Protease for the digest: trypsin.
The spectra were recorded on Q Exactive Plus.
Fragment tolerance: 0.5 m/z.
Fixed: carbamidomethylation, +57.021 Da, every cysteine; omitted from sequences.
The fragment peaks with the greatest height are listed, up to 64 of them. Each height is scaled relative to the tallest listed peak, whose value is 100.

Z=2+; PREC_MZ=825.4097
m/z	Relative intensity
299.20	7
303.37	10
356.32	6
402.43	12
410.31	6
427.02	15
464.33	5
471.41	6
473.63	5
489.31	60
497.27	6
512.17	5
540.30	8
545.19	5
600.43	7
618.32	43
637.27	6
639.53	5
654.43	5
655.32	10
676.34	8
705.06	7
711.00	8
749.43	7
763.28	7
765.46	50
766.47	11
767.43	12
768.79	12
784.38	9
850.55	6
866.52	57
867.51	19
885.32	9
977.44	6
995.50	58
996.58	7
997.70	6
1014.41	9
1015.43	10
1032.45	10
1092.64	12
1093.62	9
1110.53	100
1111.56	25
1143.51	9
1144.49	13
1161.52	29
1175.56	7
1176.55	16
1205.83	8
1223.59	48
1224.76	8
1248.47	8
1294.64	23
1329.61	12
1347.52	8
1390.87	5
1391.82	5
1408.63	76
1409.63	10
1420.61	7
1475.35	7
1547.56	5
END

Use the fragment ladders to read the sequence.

For precursor m/z 825.4097 and charge 2+: neutral mass 1648.805 Da.

Take water plus a proton (19.018) as the start and read the y series from the C-terminus:
y2 303.37: +284.35 = maybe F + H, or H + M(+15.99), or K/Q + R; order not shown
y3 402.43: +99.06 = V
y4 489.31: +86.88 = S
y5 618.32: +129.01 = E
y6 765.46: +147.14 = F
y7 866.52: +101.06 = T
y8 995.50: +128.98 = E
y9 1110.53: +115.03 = D
y10 1223.59: +113.06 = L/I
y11 1294.64: +71.05 = A
y12 1408.63: +113.99 = N
What is left from the last y ion to MH+: 241.18 = maybe K/Q + L/I; order not shown

Reading the b ions from the N-terminus, with a proton (1.007) as the start:
b? 356.32: +355.31 = a gap, not read here
b? 540.30: +183.98 = maybe A + L/I, or P + S; order not shown
b? 655.32: +115.02 = D
b? 784.38: +129.06 = E
b? 885.32: +100.94 = T
b? 1032.45: +147.13 = F
b? 1161.52: +129.07 = E
b? 1248.47: +86.95 = S
b? 1347.52: +99.05 = V
Final b -> MH+ less water: 284.28 = maybe F + H, or H + M(+15.99), or K/Q + R; order not shown

Together the steps give [gap 241.18]NALDETFESV[gap 284.35], with each open stretch written as its mass. L is written for L/I.

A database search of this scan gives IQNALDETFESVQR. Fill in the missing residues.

IQ weighs 241.143, for the gap of 241.18.
QR weighs 284.160, for the gap of 284.35.
Calculated mass 1648.806 Da; observed 1648.805 Da.

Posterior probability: 0.99
Assigned peaks:
303.37 → y2
402.43 → y3
489.31 → y4
618.32 → y5
765.46 → y6
866.52 → y7
995.50 → y8
1110.53 → y9
1223.59 → y10
1294.64 → y11
1408.63 → y12
705.06 → y12^2+
768.79 → y13^2+
356.32 → b3
540.30 → b5
655.32 → b6
784.38 → b7
885.32 → b8
1032.45 → b9
1161.52 → b10
1248.47 → b11
1347.52 → b12
471.41 → y4-18
600.43 → y5-18
977.44 → y8-18
410.31 → b4-17
637.27 → b6-18
767.43 → b7-17
1014.41 → b9-18
1015.43 → b9-17
1143.51 → b10-18
1144.49 → b10-17
1329.61 → b12-18
766.47 → y6 13C
867.51 → y7 13C
996.58 → y8 13C
1111.56 → y9 13C
1224.76 → y10 13C
1409.63 → y12 13C